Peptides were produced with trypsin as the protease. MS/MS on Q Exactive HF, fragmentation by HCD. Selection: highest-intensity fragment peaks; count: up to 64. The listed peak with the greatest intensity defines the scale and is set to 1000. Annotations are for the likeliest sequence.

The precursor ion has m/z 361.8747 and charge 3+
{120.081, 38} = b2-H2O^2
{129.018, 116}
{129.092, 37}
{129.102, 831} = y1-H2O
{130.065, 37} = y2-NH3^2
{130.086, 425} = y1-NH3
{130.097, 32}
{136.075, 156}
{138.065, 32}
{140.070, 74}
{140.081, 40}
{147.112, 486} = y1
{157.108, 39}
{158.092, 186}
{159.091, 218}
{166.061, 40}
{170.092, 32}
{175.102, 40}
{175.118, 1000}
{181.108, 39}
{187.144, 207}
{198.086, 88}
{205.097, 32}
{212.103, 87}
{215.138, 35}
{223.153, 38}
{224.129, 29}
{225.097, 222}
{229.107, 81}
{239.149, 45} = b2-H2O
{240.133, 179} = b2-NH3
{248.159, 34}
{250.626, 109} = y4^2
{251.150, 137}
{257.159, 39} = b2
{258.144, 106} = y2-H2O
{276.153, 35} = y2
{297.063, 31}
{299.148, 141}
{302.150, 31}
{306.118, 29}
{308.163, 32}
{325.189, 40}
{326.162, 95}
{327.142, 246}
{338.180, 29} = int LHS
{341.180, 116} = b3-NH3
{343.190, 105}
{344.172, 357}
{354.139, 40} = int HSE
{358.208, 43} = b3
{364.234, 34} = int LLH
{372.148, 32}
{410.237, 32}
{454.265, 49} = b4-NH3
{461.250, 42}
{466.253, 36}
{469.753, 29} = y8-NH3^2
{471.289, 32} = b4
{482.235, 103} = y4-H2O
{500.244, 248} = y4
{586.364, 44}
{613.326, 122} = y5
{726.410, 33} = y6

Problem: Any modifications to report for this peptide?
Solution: None to report.

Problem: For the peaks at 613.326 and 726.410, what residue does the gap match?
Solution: The residue mass of leucine or isoleucine (L/I) is 113.084, which matches the gap of 113.084.

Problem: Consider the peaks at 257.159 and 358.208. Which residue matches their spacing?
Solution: The spacing of 101.049 matches threonine (T), whose residue mass is 101.048.

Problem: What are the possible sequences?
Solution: KQTLLHSEK
Estimated confidence: 0.99
Other candidates: nothing close

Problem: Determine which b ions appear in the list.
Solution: b2, b3 and b4.